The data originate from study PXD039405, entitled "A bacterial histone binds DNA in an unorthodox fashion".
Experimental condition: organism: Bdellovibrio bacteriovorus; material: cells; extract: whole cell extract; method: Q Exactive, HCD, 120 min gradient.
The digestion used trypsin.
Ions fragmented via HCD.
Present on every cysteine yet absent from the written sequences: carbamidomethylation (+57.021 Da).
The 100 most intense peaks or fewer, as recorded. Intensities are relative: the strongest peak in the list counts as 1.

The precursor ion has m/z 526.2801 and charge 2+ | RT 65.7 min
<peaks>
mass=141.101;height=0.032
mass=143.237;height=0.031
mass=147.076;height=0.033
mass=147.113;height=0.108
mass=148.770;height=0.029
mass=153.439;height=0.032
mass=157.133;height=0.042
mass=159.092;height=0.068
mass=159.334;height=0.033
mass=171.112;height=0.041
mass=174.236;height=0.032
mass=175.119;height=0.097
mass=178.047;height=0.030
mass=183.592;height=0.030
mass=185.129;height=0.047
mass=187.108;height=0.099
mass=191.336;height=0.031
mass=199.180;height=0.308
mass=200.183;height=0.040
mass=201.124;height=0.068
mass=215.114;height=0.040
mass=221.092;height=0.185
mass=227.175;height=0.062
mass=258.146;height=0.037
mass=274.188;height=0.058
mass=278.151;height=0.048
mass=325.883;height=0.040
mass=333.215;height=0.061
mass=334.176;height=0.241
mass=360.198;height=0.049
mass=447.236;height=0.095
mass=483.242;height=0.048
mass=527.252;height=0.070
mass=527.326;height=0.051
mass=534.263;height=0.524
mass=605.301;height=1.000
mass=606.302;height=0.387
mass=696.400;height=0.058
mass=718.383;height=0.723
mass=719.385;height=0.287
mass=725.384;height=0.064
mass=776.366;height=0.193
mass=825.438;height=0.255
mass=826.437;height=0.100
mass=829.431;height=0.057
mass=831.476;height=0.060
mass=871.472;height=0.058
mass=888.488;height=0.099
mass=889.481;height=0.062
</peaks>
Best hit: YGILASSGAGR (0.99)
Mods: none
Precursor error: -0.2 ppm
Backbone bonds with an ion: 8 of 10
Protein match: Schlafen group 3-like DNA/RNA helicase domain-containing protein (Bd2676, Q6MJU2)
Position in protein: 509-519
Taxon: Bdellovibrio bacteriovorus
Residues whose order the peaks leave open: G8-G10
Peaks accounted for: 157.133 -> int(LA-28), 171.112 -> int(GI), 175.119 -> y1, 185.129 -> int(LA), 199.180 -> int(IL-28), 200.183 -> int(IL-28) isotope, 215.114 -> y2-17, 221.092 -> b2, 227.175 -> int(IL), 334.176 -> b3, 360.198 -> y4, 447.236 -> y5, 534.263 -> y6, 605.301 -> y7, 606.302 -> y7 isotope, 718.383 -> y8, 719.385 -> y8 isotope, 831.476 -> y9, 871.472 -> y10-17, 888.488 -> y10